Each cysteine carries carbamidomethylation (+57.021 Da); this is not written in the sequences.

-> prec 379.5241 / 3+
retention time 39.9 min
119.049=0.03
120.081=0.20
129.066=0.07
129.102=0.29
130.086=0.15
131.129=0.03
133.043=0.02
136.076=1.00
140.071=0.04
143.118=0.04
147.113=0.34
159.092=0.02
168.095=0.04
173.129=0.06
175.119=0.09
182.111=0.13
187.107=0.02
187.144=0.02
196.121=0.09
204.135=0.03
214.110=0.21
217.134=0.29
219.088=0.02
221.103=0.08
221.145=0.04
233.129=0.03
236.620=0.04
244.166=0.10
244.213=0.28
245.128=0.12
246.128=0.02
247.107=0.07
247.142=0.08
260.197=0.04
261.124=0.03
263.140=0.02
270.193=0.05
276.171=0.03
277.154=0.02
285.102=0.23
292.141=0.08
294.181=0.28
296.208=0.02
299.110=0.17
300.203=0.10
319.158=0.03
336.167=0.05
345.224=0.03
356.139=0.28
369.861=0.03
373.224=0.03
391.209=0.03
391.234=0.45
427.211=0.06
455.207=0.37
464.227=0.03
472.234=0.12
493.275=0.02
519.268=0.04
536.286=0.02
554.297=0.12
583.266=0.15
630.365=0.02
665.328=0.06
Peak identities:
m/z 147.113: y1 +K
m/z 294.181: y2 +F
m/z 391.234: y3 +P
m/z 196.121: y3++
m/z 554.297: y4 +Y
m/z 285.102: b2 +M[+15.9949]H
m/z 356.139: b3 +A
m/z 455.207: b4 +V
m/z 583.266: b5 +Q
m/z 129.102: y1-H2O
m/z 130.086: y1-NH3
m/z 276.171: y2-H2O
m/z 277.154: y2-NH3
m/z 373.224: y3-H2O
m/z 536.286: y4-H2O
m/z 665.328: y5-NH3
m/z 221.103: b2-CH4SO
m/z 292.141: b3-CH4SO
m/z 391.209: b4-CH4SO
m/z 519.268: b5-CH4SO
m/z 427.211: a4
m/z 217.134: PF-CO internal
m/z 233.129: YP-CO internal
m/z 245.128: PF internal
m/z 261.124: YP internal
m/z 120.081: imm F
m/z 136.076: imm Y
Best hit: M[+15.9949]HAVQYPFK
Match probability: 99%
PTMs: oxidation on M1
Precursor error: +1.8 ppm
Bond coverage: 7 of 8
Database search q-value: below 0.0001
Protein match: Sulfotransferase (EHI_092490, C4LV11)
Protein's organism: Entamoeba histolytica
Order taken from the database: M1-H2

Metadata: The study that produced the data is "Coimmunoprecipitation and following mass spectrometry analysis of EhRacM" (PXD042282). Material from Entamoeba histolytica HM-1:IMSS was analysed. Experimental condition: strain: HM-1:IMSS; material: trophozoites; genotype: HA-EhRacM overexpression; treatment: DSP crosslinking; medium: BIS medium; extract: anti-HA co-immunoprecipitation eluate. enzyme=trypsin. Spectra were acquired on Orbitrap Fusion Lumos.